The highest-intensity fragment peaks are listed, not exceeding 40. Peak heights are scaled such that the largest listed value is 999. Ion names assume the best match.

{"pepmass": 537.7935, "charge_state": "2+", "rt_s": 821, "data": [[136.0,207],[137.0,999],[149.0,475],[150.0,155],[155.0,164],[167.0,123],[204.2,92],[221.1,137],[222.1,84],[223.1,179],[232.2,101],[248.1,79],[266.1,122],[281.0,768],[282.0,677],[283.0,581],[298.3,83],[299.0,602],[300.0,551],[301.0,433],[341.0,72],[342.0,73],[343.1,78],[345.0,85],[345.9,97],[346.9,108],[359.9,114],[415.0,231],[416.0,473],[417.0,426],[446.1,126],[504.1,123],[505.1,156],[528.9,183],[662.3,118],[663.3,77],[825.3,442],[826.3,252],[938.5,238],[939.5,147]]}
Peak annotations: 155.0 (y1), 446.1 (y3), 662.3 (y5), 825.3 (y6), 938.5 (y7), 137.0 (y1-H2O), 266.1 (y2-NH3), 232.2 (b2-H2O), 528.9 (prec-H2O^2+), 136.0 (imm Y), 826.3 (y6 isotope), 939.5 (y7 isotope)
First choice: K[Label:13C(6)15N(2)]LYSEYQK[Label:13C(6)15N(2)] (99%)
Chemical formula: C37[13C]12H75N7[15N]4O15 | Monoisotopic mass: 1073.5728 Da | Mass error: -0.3 ppm | Cleavages seen: 5 of 7 | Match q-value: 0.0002 | Observed mass: 1073.572 Da | Residues the ladder does not order: S4-E5, Y6-Q7

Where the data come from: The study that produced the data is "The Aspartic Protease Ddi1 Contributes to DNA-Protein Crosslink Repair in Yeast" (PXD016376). Organism: Saccharomyces cerevisiae. Proteolysis was carried out with trypsin. Acquired on Orbitrap Fusion with HCD. The fragment scans are low resolution (about ±0.5 m/z).